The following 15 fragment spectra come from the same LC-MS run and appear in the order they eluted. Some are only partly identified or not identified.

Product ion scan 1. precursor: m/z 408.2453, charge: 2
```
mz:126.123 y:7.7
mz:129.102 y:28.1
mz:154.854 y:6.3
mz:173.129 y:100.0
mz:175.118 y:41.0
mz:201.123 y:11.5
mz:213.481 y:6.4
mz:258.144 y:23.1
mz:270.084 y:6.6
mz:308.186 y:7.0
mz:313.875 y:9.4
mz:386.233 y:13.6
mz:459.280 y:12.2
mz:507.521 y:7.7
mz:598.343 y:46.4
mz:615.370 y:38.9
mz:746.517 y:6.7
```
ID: TVGVAGRR [leaning, 70%]
Measured neutral mass: 814.476 Da
Assignments:
- 173.129: a2
- 175.118: y1
- 201.123: b2
- 258.144: b3
- 308.186: y6^2
- 459.280: y4
- 598.343: y6-NH3
- 615.370: y6

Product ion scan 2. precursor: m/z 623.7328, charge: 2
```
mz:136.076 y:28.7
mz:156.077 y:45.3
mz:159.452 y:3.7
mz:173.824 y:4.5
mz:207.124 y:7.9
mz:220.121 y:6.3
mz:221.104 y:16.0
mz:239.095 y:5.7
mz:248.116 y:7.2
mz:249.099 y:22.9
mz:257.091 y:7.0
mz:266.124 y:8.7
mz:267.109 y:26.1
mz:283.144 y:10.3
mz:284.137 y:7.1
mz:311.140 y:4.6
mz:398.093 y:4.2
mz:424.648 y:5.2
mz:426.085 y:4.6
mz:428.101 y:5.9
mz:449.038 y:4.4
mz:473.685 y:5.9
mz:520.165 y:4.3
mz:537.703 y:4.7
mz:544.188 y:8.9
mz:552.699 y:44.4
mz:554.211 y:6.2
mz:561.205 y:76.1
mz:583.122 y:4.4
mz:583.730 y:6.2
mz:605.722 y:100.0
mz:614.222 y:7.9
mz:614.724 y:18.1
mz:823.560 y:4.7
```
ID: unknown
Measured neutral mass: 1245.451 Da

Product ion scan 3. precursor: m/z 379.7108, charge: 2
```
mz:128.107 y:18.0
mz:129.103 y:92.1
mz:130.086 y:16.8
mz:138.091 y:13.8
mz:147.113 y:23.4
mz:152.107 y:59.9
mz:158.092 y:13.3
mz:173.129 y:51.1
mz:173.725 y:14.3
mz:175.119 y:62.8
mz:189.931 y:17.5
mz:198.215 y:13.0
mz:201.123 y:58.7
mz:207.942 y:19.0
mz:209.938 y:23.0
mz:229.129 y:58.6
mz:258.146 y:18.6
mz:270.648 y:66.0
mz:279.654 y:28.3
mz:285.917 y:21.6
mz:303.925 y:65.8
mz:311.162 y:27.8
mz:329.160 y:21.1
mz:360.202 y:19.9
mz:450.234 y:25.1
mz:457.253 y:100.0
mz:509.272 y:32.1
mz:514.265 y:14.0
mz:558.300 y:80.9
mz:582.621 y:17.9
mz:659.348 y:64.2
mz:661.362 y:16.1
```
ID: VTTPNAR [fairly confident, 90%]
Measured neutral mass: 757.407 Da
Residues whose order the peaks leave open: N5-A6
Assignments:
- 158.092: y1-NH3
- 173.129: a2
- 175.119: y1
- 201.123: b2
- 229.129: y4^2
- 270.648: y5-H2O^2
- 279.654: y5^2
- 360.202: y3
- 457.253: y4
- 558.300: y5
- 659.348: y6

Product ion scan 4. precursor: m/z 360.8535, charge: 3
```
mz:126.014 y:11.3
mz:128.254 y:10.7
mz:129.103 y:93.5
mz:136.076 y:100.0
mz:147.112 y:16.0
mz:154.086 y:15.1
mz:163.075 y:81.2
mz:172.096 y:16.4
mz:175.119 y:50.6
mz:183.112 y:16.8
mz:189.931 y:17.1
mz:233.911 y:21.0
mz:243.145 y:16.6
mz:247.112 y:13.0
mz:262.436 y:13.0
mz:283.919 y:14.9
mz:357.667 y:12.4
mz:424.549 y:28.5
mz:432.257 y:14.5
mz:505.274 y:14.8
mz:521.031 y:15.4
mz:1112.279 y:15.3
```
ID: not identified
Measured neutral mass: 1079.539 Da

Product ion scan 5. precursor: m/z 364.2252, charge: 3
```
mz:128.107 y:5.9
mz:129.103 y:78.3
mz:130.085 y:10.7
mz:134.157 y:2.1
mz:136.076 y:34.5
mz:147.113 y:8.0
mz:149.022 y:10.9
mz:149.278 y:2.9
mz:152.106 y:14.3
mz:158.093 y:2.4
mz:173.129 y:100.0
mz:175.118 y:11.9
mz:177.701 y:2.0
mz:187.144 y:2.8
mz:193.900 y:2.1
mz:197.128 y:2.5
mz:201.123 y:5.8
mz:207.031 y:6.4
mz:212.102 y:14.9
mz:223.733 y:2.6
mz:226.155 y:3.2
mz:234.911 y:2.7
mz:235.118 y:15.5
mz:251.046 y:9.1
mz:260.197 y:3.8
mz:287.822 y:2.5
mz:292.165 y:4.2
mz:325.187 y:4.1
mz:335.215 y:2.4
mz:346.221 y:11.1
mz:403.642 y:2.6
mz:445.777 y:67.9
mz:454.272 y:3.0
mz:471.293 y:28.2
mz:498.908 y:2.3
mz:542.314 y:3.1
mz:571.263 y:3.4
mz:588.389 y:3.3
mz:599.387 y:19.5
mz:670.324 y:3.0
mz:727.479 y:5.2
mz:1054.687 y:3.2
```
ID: SIYKKPNIK [fairly confident, 95%]
Measured neutral mass: 1089.654 Da
Residues whose order the peaks leave open: P6-N7
Assignments:
- 129.103: y1-H2O
- 130.085: y1-NH3
- 136.076: Y immonium
- 147.113: y1
- 173.129: a2
- 201.123: b2
- 212.102: PN internal
- 226.155: KP internal
- 260.197: y2
- 292.165: YK internal
- 325.187: PNI internal
- 335.215: y8^3
- 445.777: y7^2
- 471.293: y4
- 599.387: y5
- 727.479: y6

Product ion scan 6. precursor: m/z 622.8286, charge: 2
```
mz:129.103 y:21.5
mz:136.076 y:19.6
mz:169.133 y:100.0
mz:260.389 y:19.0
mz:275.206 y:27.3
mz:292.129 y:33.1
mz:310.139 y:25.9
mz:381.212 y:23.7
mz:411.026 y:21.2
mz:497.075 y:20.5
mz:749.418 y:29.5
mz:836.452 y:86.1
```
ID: (-17.03)-QTPVSSSSGGVKK [fairly confident, 85%]
Measured neutral mass: 1243.643 Da
Residues whose order the peaks leave open: Q1-P3, S6-V11
Assignments:
- 129.103: y1-H2O
- 275.206: y2
- 292.129: b3-H2O
- 310.139: b3
- 749.418: y8
- 836.452: y9

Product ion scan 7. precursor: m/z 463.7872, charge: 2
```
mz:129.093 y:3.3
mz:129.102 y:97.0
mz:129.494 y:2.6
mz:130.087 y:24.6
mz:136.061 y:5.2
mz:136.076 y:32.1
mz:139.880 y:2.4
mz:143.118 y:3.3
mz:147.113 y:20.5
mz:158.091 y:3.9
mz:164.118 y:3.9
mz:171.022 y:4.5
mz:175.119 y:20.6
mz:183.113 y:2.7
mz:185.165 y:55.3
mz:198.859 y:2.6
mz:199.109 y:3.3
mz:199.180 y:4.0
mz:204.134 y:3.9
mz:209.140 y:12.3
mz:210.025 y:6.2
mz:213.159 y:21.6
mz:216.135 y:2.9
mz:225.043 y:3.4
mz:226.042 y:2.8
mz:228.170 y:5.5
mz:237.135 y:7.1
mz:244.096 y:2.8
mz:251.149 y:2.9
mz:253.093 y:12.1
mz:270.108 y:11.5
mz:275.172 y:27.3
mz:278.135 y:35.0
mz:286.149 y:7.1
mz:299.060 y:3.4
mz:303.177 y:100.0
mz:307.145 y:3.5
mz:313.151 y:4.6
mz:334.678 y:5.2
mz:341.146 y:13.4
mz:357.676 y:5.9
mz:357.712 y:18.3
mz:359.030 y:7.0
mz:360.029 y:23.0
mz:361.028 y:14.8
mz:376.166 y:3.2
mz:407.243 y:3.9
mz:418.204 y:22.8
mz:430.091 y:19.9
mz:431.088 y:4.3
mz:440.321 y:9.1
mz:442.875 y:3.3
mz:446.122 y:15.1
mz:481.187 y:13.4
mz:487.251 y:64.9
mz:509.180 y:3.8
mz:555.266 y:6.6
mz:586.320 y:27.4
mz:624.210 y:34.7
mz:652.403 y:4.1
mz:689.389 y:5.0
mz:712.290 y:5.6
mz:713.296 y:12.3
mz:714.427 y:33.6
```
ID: LVKVPDGAK [fairly confident, 90%]
Measured neutral mass: 925.560 Da
Residues whose order the peaks leave open: P5-D6, G7-A8
Assignments:
- 129.102: y1-H2O
- 130.087: y1-NH3
- 147.113: y1
- 185.165: a2
- 213.159: b2
- 270.108: PDG internal
- 275.172: y3
- 341.146: PDGA internal
- 357.712: y7^2
- 407.243: y8^2
- 440.321: b4
- 487.251: y5
- 586.320: y6
- 652.403: b6

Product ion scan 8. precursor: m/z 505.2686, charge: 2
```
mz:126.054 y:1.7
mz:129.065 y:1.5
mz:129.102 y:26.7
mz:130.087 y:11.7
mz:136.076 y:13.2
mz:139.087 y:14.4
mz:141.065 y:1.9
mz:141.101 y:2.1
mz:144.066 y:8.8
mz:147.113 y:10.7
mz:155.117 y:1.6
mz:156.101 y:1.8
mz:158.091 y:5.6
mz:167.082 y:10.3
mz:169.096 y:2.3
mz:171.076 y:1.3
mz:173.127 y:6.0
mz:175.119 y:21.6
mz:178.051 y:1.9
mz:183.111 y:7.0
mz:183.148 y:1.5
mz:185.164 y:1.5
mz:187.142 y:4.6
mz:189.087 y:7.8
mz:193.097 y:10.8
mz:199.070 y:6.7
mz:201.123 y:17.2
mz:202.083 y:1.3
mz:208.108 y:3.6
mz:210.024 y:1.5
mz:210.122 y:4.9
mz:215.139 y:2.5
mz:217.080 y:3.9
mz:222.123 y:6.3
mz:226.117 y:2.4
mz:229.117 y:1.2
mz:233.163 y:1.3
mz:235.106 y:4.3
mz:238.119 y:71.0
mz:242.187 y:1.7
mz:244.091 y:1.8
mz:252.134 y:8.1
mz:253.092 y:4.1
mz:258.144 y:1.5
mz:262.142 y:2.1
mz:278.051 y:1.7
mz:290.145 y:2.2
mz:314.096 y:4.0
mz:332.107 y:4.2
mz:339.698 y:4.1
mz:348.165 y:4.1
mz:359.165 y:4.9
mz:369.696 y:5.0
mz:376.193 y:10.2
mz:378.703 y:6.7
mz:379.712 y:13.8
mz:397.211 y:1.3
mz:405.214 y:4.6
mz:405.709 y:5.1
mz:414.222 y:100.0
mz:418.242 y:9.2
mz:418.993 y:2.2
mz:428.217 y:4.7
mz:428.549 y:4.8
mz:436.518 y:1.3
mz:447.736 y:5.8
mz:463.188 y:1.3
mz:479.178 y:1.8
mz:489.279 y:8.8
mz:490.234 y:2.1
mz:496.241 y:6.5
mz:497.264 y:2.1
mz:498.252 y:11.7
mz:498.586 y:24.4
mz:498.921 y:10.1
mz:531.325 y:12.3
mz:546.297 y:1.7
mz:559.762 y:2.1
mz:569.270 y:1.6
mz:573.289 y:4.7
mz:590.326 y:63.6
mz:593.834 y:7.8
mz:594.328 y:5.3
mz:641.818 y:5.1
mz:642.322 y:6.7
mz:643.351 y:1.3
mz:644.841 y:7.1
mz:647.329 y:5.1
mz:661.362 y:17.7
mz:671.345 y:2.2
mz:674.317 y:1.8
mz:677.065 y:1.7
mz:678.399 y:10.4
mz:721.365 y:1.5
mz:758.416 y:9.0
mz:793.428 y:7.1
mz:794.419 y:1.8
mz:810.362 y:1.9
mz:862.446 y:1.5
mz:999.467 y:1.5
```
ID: no confident match
Measured neutral mass: 1008.523 Da

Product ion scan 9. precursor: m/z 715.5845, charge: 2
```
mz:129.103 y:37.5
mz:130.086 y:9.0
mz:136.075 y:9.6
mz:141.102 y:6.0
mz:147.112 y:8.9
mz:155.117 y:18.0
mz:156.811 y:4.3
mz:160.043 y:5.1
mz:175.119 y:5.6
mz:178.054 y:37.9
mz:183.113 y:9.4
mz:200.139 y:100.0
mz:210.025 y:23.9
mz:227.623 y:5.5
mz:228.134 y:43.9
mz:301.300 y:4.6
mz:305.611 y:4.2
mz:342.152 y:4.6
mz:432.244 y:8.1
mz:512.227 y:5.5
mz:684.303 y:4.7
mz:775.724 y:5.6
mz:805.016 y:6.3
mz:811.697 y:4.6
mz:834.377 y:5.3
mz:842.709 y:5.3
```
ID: unassigned
Measured neutral mass: 1429.154 Da

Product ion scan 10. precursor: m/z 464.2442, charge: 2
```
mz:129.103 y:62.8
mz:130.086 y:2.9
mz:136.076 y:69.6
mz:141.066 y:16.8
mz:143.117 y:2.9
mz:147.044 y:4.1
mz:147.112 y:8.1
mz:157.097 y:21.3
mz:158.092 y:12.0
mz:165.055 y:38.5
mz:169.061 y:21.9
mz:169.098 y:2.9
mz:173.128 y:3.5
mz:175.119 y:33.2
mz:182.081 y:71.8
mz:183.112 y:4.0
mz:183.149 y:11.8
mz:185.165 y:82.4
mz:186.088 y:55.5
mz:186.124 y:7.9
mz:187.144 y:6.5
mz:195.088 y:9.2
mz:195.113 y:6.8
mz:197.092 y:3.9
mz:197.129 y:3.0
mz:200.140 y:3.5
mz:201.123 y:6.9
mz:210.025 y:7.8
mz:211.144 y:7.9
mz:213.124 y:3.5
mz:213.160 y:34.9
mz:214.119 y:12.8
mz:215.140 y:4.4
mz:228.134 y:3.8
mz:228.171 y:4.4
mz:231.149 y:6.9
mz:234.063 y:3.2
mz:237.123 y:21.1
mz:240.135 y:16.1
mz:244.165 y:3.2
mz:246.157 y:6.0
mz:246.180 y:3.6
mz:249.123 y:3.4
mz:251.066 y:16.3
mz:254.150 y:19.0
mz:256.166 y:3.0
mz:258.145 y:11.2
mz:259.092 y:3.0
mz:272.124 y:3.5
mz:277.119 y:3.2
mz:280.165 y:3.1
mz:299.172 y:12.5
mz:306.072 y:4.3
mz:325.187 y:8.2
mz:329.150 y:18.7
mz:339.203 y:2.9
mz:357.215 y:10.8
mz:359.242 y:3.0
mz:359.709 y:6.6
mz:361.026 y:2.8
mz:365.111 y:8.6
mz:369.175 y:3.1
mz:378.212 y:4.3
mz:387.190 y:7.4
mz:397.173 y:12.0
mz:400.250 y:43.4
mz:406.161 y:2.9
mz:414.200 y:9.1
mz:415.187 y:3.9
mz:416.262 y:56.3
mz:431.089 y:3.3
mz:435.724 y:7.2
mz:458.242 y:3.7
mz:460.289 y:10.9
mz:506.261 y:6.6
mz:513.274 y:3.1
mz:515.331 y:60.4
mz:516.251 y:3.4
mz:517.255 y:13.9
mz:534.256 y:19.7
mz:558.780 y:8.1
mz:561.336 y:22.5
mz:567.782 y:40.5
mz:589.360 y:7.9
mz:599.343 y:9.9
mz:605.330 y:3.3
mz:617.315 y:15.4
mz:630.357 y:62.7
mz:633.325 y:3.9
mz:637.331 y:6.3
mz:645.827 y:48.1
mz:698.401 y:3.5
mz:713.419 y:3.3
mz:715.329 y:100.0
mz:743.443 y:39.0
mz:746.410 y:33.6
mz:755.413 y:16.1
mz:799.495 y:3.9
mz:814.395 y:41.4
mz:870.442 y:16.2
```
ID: no reliable match
Measured neutral mass: 926.474 Da
Some peaks fit a peptide that may have been co-isolated: ANLDVGLAR (2+, m/z 464.76): y1 175.119, b2 186.088, y2 246.157, b3 299.172, y3 359.242, b4 414.200, y4 416.262, y5 515.331, y6 630.357, y7 743.443

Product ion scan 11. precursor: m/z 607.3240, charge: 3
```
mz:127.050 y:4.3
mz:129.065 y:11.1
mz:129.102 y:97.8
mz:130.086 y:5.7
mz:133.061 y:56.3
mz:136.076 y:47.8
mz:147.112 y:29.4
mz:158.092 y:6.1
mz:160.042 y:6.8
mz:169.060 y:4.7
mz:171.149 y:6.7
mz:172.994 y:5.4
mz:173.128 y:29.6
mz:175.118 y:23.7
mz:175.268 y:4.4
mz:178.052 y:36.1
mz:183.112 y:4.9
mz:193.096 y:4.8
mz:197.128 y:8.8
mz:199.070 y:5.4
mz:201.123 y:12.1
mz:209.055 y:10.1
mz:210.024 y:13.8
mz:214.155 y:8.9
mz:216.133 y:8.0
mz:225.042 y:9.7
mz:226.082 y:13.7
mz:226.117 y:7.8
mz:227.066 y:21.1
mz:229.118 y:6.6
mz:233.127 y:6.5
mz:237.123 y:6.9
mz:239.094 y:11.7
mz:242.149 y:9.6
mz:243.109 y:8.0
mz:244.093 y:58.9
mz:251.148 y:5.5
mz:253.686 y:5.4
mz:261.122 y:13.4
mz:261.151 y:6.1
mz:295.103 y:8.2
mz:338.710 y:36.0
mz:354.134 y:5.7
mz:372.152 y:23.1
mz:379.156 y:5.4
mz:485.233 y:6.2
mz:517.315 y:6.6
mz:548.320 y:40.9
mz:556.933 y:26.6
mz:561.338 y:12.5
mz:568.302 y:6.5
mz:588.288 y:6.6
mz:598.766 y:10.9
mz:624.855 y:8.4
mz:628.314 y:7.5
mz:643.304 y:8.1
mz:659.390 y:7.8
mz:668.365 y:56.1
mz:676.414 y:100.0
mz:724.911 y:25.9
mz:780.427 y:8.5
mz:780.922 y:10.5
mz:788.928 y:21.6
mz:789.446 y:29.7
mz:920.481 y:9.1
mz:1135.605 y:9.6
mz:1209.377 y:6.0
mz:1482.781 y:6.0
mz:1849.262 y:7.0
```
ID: DQQISLSKEDPYLRK [confident, 99%]
Measured neutral mass: 1818.950 Da
Residues whose order the peaks leave open: D1-Q2, S7-K8, E9-D10, P11-R14
Assignments:
- 129.102: y1-H2O
- 130.086: y1-NH3
- 136.076: Y immonium
- 147.112: y1
- 173.128: IS-CO internal
- 183.112: IS-H2O internal
- 201.123: IS internal
- 214.155: QI-CO internal
- 216.133: SK internal
- 226.082: b2-H2O
- 227.066: b2-NH3
- 233.127: PY-CO internal
- 242.149: QI internal
- 244.093: b2
- 261.122: PY internal
- 338.710: y5^2
- 354.134: b3-H2O
- 372.152: b3
- 485.233: b4
- 568.302: y9^2
- 624.855: y10^2
- 659.390: y5-NH3
- 668.365: y11^2
- 676.414: y5
- 724.911: y12^2
- 780.427: y13-NH3^2
- 780.922: y13-NH3^2 13C
- 788.928: y13^2
- 920.481: y7
- 1135.605: y9

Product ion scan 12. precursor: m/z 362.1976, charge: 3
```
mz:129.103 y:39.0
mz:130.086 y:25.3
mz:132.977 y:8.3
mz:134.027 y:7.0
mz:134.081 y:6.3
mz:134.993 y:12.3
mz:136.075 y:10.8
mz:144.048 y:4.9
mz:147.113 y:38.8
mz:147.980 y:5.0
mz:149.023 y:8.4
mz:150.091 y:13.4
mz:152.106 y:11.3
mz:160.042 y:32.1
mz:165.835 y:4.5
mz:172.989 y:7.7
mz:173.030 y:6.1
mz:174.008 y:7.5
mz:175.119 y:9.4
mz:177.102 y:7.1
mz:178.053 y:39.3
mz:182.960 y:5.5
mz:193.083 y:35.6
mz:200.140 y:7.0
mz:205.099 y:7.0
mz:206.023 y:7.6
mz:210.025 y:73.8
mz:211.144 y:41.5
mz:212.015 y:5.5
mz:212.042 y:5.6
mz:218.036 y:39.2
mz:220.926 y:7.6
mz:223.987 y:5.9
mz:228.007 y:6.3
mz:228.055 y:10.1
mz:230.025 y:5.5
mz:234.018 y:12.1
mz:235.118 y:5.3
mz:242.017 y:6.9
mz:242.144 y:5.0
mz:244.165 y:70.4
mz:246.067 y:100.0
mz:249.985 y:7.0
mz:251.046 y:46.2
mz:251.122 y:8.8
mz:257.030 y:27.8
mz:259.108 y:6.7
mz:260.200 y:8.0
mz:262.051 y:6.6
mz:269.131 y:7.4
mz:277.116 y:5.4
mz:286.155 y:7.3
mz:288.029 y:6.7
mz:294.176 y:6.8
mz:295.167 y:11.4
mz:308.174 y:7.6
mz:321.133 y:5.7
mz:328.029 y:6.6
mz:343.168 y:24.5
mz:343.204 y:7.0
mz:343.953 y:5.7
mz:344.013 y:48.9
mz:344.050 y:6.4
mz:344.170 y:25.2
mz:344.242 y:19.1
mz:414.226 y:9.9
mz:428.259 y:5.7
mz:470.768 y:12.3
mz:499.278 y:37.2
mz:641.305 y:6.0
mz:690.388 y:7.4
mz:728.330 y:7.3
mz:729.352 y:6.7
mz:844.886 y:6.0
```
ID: SGLHGFEIPK [fairly confident, 95%]
Measured neutral mass: 1083.571 Da
Residues whose order the peaks leave open: G5-E7
Assignments:
- 129.103: y1-H2O
- 130.086: y1-NH3
- 147.113: y1
- 244.165: y2
- 414.226: y7^2
- 470.768: y8^2
- 499.278: y9^2
- 690.388: y6
- 728.330: b7

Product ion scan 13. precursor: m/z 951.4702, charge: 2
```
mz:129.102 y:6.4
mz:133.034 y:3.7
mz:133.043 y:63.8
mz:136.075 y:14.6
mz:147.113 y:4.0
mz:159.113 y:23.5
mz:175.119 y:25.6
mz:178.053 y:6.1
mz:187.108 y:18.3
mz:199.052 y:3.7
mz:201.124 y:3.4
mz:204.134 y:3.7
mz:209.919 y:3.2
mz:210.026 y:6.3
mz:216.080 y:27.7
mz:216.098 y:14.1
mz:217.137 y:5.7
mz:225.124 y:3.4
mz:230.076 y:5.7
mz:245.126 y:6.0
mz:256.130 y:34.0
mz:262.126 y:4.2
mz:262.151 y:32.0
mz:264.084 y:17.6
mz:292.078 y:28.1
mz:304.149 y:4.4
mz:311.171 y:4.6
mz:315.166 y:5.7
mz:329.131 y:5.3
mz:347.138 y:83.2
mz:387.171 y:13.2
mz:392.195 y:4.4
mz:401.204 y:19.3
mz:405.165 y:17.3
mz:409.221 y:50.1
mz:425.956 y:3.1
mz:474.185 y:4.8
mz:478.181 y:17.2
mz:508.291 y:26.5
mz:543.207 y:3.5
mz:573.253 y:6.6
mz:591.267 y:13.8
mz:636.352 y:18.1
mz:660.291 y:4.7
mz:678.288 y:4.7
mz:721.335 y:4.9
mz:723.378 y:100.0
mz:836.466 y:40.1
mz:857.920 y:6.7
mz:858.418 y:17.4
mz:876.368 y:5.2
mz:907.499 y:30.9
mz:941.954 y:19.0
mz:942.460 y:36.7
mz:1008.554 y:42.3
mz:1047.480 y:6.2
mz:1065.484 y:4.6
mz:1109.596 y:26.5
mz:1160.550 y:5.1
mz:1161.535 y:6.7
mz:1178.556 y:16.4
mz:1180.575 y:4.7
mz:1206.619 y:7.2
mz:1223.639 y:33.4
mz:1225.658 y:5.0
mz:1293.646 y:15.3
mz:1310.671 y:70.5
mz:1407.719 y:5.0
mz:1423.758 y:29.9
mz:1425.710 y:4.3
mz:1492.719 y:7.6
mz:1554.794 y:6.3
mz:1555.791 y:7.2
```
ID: no peptide assigned
Measured neutral mass: 1900.926 Da

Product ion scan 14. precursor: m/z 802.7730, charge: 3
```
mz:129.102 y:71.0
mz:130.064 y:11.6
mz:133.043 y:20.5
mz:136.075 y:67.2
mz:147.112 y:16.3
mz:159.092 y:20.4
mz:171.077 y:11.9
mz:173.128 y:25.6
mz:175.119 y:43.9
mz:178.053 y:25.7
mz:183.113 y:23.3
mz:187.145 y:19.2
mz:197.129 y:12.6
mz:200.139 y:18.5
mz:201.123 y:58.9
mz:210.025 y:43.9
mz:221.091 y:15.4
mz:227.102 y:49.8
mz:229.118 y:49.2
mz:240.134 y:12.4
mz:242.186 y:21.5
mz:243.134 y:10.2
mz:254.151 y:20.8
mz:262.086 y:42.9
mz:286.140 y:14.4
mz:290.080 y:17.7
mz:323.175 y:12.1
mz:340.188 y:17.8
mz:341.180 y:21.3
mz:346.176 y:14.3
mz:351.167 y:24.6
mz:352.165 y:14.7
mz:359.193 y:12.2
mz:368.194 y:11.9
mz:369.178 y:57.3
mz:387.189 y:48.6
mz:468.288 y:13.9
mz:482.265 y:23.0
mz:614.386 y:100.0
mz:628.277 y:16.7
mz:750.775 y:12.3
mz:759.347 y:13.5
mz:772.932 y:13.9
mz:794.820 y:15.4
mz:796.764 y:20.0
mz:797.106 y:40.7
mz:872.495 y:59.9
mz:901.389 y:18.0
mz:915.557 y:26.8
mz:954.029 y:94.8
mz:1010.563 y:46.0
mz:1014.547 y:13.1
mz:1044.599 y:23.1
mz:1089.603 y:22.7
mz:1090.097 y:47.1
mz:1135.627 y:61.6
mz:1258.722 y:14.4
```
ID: LDGTIYSIEGVTLETTVPELKK [fairly confident, 90%]
Measured neutral mass: 2405.297 Da
Residues whose order the peaks leave open: L1-D2, S7-V11, T12-L13, T15-V17, P18-K21
Assignments:
- 129.102: y1-H2O
- 136.075: Y immonium
- 147.112: y1
- 197.129: VP internal
- 201.123: a2
- 227.102: PE internal
- 229.118: b2
- 242.186: LK internal
- 243.134: IE internal
- 286.140: b3
- 340.188: PEL internal
- 359.193: a4
- 369.178: b4-H2O
- 387.189: b4
- 482.265: b5-H2O
- 614.386: y5
- 796.764: parent-H2O^3
- 797.106: parent-NH3^3
- 872.495: y16^2
- 915.557: y8
- 954.029: y17^2
- 1010.563: y18^2
- 1044.599: y9
- 1089.603: y20^2
- 1090.097: y20^2 13C
- 1258.722: y11

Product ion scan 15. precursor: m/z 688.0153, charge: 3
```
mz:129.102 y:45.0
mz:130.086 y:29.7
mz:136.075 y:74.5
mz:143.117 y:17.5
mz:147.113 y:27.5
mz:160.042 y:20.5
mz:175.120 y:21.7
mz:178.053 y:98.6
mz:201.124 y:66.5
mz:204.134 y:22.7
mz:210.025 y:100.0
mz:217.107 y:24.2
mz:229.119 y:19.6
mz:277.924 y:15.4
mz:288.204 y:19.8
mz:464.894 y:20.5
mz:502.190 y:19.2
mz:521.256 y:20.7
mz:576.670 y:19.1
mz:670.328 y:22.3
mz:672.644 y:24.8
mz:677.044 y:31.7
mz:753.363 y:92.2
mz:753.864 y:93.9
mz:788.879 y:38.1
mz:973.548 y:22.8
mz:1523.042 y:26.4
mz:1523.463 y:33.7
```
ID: no reliable match
Measured neutral mass: 2061.024 Da

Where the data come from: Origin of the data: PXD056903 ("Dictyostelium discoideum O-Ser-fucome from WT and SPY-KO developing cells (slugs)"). In terms of species, the sample is from Dictyostelium discoideum. Sample details: strain: AX3; genotype: wild type; treatment: immunoprecipitation with anti-O-Ser-fucose antibody; extract: anti-FOS immunoprecipitate. The sample was digested using trypsin. Recorded with HCD fragmentation (instrument: Q Exactive Plus).